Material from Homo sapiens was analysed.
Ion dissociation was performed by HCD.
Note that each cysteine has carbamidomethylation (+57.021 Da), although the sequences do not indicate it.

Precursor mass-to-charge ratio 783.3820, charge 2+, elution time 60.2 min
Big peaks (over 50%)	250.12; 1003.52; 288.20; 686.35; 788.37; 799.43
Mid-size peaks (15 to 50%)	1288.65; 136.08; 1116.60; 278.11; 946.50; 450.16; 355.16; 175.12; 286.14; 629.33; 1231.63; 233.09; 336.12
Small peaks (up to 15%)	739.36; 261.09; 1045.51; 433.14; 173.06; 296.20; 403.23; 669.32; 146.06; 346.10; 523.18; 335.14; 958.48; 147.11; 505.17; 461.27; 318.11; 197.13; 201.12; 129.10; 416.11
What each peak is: a2+ 250.12, y9+ 1003.52, y2+ 288.20, y6+ 686.35, y7+ 799.43, y12+ 1288.65, imm(Y) 136.08, y10+ 1116.60, b2+ 278.11, y8+ 946.50, b4+ 450.16, y1+ 175.12, internal GDL 286.14, y5+ 629.33, y11+ 1231.63, internal YGD 336.12, b2-NH3+ 261.09, b4-NH3+ 433.14, internal GD 173.06, y3+ 403.23, y6-NH3+ 669.32, b3+ 335.14, b3-NH3+ 318.11
Candidates, best first:
- NYGDLGFLGPEDLR (0.99)
Chemical formula: C70H104N18O23
Calculated mass: 1564.7522 Da
Protein: Hypoxia up-regulated protein 1 (HYOU1, Q9Y4L1)
Protein positions: 496-509
Observed mass: 1564.749 Da